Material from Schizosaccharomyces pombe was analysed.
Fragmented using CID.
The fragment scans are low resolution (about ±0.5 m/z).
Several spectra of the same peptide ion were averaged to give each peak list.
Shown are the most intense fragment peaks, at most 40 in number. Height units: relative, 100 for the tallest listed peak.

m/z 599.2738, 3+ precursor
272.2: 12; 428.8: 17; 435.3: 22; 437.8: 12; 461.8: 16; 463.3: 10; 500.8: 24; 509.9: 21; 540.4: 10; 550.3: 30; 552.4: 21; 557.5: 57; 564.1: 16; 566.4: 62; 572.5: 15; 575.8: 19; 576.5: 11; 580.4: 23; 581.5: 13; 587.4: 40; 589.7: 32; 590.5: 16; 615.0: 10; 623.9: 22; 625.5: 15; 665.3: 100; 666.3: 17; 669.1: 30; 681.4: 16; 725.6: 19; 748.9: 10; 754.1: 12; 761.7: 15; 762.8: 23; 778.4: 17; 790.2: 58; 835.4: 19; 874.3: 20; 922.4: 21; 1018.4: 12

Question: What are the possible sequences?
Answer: TYQHC[Carbamidomethyl]LASGLDDYPR (firm, 99%)

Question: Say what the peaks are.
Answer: y5+ (665.3), b10++ (566.4), b10-H2O++ (557.5), y4+ (550.3), b9-H2O++ (500.8), b13++ (762.8), y3+ (435.3), b11++ (623.9), b9++ (509.9), y8+ (922.4), b7+ (874.3), y7+ (835.4), b7-H2O++ (428.8), y5+ 13C (666.3), y6+ (778.4), b12++ (681.4), y8++ (461.8), b7++ (437.8), b9+ (1018.4), y2+ (272.2), b11-H2O++ (615.0)

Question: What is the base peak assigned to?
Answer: The ion y5+ gives the peak at m/z 665.3; it corresponds to the last 5 residues (DDYPR), charge 1+.